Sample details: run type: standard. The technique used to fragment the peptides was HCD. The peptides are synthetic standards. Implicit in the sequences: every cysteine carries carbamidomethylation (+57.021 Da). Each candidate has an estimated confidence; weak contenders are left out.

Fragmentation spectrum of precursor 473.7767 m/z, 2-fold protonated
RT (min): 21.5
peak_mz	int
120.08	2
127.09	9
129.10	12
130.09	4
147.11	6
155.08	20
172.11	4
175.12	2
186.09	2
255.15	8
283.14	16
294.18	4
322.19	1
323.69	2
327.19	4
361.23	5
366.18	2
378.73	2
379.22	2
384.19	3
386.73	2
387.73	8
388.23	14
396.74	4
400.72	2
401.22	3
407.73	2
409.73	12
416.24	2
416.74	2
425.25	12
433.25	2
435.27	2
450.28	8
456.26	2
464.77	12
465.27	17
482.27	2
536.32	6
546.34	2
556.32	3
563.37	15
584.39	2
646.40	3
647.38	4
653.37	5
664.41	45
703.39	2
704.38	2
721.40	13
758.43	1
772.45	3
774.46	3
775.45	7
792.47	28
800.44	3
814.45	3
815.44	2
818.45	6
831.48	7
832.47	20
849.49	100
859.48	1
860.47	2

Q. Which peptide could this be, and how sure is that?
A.
1. PGQTLRFK [99%]

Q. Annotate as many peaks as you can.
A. 120.08: immonium F, 127.09: a2, 129.10: y1-H2O, 130.09: y1-NH3, 147.11: y1, 155.08: b2, 186.09: GQ internal, 255.15: a3, 283.14: b3, 294.18: y2, 327.19: b6(2+), 366.18: b4-H2O, 384.19: b4, 387.73: y6-H2O(2+), 388.23: y6-NH3(2+), 396.74: y6(2+), 400.72: b7(2+), 416.24: y7-H2O(2+), 416.74: y7-NH3(2+), 425.25: y7(2+), 433.25: y3-NH3, 450.28: y3, 464.77: prec-H2O(2+), 465.27: prec-NH3(2+), 546.34: y4-NH3, 563.37: y4, 647.38: y5-NH3, 653.37: b6, 664.41: y5, 772.45: a7, 774.46: y6-H2O, 775.45: y6-NH3, 792.47: y6, 800.44: b7, 831.48: y7-H2O, 832.47: y7-NH3, 849.49: y7

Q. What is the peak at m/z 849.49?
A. m/z 849.49 corresponds to y7, i.e. the last 7 residues (GQTLRFK), charge 1+.

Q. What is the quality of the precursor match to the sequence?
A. Error in ppm: -0.8 (calculated m/z 473.7771).

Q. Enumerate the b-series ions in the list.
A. b2, b3, b4, b6 and b7.

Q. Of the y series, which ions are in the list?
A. y1, y2, y3, y4, y5, y6 and y7.